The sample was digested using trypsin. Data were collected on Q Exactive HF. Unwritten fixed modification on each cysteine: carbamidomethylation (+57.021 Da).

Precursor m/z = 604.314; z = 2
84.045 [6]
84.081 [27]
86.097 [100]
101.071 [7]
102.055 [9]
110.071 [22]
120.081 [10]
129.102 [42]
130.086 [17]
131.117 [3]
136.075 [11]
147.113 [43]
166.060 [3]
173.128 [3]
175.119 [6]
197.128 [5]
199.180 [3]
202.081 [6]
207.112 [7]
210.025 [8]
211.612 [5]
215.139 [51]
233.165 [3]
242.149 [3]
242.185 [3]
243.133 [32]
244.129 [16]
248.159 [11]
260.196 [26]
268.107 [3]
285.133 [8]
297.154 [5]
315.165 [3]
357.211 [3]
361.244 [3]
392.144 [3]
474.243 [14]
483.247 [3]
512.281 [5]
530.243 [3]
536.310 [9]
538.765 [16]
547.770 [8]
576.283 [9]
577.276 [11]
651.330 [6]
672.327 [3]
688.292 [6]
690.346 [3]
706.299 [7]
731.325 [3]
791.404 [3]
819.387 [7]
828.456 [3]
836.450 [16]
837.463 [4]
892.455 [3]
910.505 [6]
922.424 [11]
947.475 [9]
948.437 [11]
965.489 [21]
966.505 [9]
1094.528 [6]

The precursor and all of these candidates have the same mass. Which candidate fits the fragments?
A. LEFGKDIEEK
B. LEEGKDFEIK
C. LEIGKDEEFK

LEEGKDFEIK, choice B. Count the b and y ions that match: 7 for A, 13 for B and 6 for C.

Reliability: high, 99%
Fragment matches:
84.045  imm(E-H2O)
84.081  imm(K-NH3)
86.097  imm(L/I)
102.055  imm(E)
120.081  imm(F)
129.102  y1-H2O
130.086  y1-NH3
147.113  y1
215.139  a2
242.185  y2-H2O
243.133  b2
244.129  int. KD
260.196  y2
297.154  int. EGK-H2O
315.165  int. EGK
392.144  int. DFE
474.243  y8-H2O²⁺
483.247  y8²⁺
536.310  y4
538.765  y9-H2O²⁺
547.770  y9²⁺
651.330  y5
672.327  b6
819.387  b7
836.450  y7
947.475  y8-H2O
948.437  b8
965.489  y8
1094.528  y9